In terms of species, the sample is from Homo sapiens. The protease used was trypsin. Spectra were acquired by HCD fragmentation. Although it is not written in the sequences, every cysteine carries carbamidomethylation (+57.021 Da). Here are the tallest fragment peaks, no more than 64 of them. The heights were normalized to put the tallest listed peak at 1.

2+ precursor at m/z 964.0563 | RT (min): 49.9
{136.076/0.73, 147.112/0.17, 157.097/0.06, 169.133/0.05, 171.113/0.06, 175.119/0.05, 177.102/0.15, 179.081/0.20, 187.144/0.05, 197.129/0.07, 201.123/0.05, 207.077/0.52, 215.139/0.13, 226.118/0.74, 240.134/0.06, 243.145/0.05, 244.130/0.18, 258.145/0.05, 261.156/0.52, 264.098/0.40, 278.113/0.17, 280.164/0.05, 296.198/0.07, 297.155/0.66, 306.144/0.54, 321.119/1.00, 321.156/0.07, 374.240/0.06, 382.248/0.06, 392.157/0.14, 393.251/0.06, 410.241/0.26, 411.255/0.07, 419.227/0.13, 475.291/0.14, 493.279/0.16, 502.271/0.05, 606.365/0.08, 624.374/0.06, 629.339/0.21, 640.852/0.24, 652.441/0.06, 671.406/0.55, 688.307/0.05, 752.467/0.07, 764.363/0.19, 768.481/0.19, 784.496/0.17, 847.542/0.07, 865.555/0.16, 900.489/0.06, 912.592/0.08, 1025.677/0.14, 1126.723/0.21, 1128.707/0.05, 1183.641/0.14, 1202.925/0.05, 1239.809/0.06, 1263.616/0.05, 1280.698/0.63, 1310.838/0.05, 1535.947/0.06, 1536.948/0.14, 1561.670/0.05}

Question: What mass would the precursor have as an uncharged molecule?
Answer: Multiplying (m/z − 1.00728) by 2 gives a neutral mass of 1926.098 Da.

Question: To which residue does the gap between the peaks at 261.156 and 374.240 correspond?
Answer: Between the peaks lies a gap of 113.084, matching leucine or isoleucine (L/I), for which the residue mass is 113.084.

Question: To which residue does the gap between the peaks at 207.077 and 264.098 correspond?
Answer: The gap amounts to 57.021; the matching residue is glycine (G) at residue mass 57.021.

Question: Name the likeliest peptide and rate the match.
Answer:
1. [Carbamyl]-YGGAPQALTLKLPVTINK, 99%

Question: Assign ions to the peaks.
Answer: imm. Y 136.076; y1 147.112; PV-CO internal 169.133; a1 179.081; LT-CO internal 187.144; PV internal 197.129; VT internal 201.123; b1 207.077; LT internal 215.139; PQ internal 226.118; y2-H2O 243.145; y2-NH3 244.130; y2 261.156; b2 264.098; APQ internal 297.155; b3 321.119; y3 374.240; b4 392.157; PQAL internal 410.241; y4 475.291; PQALTL internal 624.374; y6 671.406; b7 688.307; y14(2+) 768.481; y7 784.496; y8 912.592; y9 1025.677; y10 1126.723; y11 1239.809; y12 1310.838; y14 1535.947

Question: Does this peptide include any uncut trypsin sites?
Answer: Uncut after K11; total 1.